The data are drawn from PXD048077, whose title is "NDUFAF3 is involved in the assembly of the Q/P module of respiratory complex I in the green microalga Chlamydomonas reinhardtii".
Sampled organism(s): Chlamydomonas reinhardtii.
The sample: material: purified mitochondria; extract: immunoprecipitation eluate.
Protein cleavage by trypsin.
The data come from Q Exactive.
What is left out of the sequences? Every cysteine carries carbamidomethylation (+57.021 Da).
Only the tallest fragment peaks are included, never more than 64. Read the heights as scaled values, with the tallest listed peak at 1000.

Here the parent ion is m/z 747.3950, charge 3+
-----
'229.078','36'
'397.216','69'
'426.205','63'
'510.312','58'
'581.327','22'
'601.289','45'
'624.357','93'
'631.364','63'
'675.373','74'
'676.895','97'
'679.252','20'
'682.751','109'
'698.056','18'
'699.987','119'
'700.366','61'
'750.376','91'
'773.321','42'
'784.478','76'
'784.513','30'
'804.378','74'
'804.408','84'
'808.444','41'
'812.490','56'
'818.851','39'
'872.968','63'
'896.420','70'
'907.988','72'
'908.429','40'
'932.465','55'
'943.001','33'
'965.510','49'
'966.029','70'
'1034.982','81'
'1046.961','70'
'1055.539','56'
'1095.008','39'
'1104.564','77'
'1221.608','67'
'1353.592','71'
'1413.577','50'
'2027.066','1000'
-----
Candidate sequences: {"AAAPDALIAKVDATQEESLAQK": 0.90}
Modifications: none
Monoisotopic mass: 2239.1696 Da
Share of listed intensity explained: 47%
From protein: Protein disulfide-isomerase (PDI, O48949)
Protein's organism: Chlamydomonas reinhardtii
Peak annotations: [(2027.066, "y19"), (750.376, "y14-H2O²⁺"), (804.408, "y7"), (1104.564, "y10"), (675.373, "y6"), (907.988, "y17²⁺"), (426.205, "b5"), (932.465, "y8"), (965.510, "y18²⁺"), (601.289, "y11-H2O²⁺"), (581.327, "internal-PDALIA")]